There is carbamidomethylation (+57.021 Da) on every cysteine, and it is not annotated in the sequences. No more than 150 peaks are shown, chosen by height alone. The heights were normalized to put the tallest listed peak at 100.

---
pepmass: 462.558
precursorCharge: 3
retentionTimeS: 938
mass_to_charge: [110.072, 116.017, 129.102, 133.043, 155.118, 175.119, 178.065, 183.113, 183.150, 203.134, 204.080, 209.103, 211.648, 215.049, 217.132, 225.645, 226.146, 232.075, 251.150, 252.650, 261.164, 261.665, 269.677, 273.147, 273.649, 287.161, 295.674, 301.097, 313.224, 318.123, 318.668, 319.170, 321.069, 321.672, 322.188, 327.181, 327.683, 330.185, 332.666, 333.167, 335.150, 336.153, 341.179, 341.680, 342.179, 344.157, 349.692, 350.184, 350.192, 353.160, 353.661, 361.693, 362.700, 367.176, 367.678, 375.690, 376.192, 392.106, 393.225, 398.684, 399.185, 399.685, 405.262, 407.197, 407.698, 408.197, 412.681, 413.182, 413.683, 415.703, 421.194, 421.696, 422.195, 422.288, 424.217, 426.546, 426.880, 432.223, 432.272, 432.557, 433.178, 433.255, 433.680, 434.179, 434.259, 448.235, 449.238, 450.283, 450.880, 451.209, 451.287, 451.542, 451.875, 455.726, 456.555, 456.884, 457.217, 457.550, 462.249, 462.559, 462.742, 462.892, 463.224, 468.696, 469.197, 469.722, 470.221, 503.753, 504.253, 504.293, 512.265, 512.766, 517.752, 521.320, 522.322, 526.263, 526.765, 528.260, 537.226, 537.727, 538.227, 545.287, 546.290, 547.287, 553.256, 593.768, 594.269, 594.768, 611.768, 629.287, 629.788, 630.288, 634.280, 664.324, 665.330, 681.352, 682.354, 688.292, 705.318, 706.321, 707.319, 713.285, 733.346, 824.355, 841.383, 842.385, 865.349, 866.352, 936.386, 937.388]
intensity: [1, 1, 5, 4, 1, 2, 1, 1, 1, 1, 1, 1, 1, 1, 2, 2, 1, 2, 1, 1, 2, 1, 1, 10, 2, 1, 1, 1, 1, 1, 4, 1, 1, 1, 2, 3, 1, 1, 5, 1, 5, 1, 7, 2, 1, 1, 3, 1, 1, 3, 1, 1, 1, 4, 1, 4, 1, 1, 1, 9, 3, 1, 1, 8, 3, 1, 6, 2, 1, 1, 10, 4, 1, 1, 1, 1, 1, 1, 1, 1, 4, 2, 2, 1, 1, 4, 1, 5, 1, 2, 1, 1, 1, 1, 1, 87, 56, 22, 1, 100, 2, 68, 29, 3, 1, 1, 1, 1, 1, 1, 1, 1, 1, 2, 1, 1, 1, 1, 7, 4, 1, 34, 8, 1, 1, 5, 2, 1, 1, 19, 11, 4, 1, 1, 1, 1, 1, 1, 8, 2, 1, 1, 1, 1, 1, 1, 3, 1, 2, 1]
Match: KALHACCPICR
Assignment confidence: 0.99
Chemical formula: C56H96N20O15S3 | Theoretical neutral mass: 1384.6526 Da | Matched intensity: 88% | Bonds covered: 10 of 10 | Neutral mass: 1384.652 Da
Peak labels: 175.119: y1 | 335.150: y2 | 448.235: y3 | 545.287: y4 | 273.147: y4^2+ | 705.318: y5 | 353.160: y5^2+ | 865.349: y6 | 433.178: y6^2+ | 936.386: y7 | 468.696: y7^2+ | 537.226: y8^2+ | 593.768: y9^2+ | 629.287: y10^2+ | 313.224: b3 | 450.283: b4 | 225.645: b4^2+ | 521.320: b5 | 261.164: b5^2+ | 681.352: b6 | 341.179: b6^2+ | 841.383: b7 | 421.194: b7^2+ | 469.722: b8^2+ | 526.263: b9^2+ | 318.123: y2-NH3 | 528.260: y4-NH3 | 688.292: y5-NH3 | 183.113: b2-NH3 | 432.272: b4-H2O | 433.255: b4-NH3 | 217.132: b4-NH3^2+ | 504.293: b5-NH3 | 252.650: b5-NH3^2+ | 664.324: b6-NH3 | 332.666: b6-NH3^2+ | 824.355: b7-NH3 | 412.681: b7-NH3^2+ | 517.752: b9-NH3^2+ | 422.288: a4 | 456.555: prec-H2O^3+ | 456.884: prec-NH3^3+ | 462.559: prec^3+ | 204.080: internal AC-CO | 209.103: internal HA | 232.075: internal AC | 251.150: internal LH | 321.069: internal CC | 322.188: internal ALH | 392.106: internal ACC | 393.225: internal ALHA | 110.072: imm H | 133.043: imm C(cam) | 226.146: b4^2+ isotope | 261.665: b5^2+ isotope | 273.649: y4^2+ isotope | 333.167: b6-NH3^2+ isotope | 336.153: y2 isotope | 341.680: b6^2+ isotope | 342.179: b6^2+ 2nd isotope | 353.661: y5^2+ isotope | 413.182: b7-NH3^2+ isotope | 413.683: b7-NH3^2+ 2nd isotope | 421.696: b7^2+ isotope | 422.195: b7^2+ 2nd isotope | 433.680: y6^2+ isotope | 434.179: y6^2+ 2nd isotope | 434.259: b4-NH3 isotope | 449.238: y3 isotope | 451.287: b4 isotope | 457.217: prec-NH3^3+ isotope | 457.550: prec-NH3^3+ 2nd isotope | 462.892: prec^3+ isotope | 463.224: prec^3+ 2nd isotope | 469.197: y7^2+ isotope | 470.221: b8^2+ isotope | 522.322: b5 isotope | 526.765: b9^2+ isotope | 537.727: y8^2+ isotope | 538.227: y8^2+ 2nd isotope | 546.290: y4 isotope | 594.269: y9^2+ isotope | 594.768: y9^2+ 2nd isotope | 629.788: y10^2+ isotope | 630.288: y10^2+ 2nd isotope | 665.330: b6-NH3 isotope | 682.354: b6 isotope | 706.321: y5 isotope | 707.319: y5 2nd isotope | 842.385: b7 isotope | 866.352: y6 isotope | 937.388: y7 isotope

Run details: Sample details: run type: standard. Fragmentation used: HCD. The peptides are synthetic standards.